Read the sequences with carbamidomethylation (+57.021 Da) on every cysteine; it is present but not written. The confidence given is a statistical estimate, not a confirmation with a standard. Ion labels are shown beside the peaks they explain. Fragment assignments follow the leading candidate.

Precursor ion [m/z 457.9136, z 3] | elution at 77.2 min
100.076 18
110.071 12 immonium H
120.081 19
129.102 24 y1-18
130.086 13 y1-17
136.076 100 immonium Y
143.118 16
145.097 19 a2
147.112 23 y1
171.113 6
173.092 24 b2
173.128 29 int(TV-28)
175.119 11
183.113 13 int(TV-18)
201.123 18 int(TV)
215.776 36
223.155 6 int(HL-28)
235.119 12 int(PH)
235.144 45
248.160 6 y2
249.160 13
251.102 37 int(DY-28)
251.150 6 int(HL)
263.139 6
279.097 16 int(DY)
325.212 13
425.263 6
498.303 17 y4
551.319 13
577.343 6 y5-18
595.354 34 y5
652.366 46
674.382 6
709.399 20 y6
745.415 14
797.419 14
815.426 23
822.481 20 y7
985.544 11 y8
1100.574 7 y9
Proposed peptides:
#1 ATVDYLNPHLTK | 99%
Error: -0.3 ppm
Explained intensity: 61%
Order taken from the database: A1-T2, H9-L10

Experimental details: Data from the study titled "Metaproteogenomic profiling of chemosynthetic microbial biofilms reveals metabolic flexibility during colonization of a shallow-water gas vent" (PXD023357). Conditions of this sample: organism: microbial mat metagenome (Epsilon- and Gammaproteobacteria); material: filamentous microbial biofilm; setting: shallow-water marine gas vent, about 3 m depth; extract: total protein, Laemmli buffer and urea, in-gel trypsin digest; method: label-free nanoLC-MS/MS, C18, Q Exactive HF, data-dependent acquisition. The proteins had been digested by trypsin.